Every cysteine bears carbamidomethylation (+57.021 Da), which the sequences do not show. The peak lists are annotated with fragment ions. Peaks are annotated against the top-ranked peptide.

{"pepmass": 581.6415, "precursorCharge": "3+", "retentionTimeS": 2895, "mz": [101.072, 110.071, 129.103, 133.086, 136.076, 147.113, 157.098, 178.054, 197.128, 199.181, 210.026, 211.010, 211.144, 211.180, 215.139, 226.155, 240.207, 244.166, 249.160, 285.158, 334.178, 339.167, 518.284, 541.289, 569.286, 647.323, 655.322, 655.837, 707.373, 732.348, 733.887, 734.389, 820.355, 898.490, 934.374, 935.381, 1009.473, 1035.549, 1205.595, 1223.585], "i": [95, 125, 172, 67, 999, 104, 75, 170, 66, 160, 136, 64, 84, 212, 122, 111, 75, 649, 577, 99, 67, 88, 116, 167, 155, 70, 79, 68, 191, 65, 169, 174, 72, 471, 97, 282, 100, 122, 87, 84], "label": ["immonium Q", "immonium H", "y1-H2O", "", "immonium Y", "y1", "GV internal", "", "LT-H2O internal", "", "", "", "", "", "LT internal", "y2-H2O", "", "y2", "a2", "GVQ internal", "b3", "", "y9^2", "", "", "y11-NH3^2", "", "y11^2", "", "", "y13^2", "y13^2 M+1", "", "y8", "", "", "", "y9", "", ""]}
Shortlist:
- LYGVQFHPEVDLTPK (prob. 99%)
PTMs: none; Chemical formula: C82H123N19O23; Precursor error: -0.7 ppm; Intensity explained: 65%; Cleavages seen: 7 of 14; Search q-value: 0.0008; Measured neutral mass: 1741.903 Da; Residues whose order the peaks leave open: L1-Y2, Q5-F6, P8-T13

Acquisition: Digestion: trypsin. Precursors were fragmented using HCD; instrument: Q Exactive.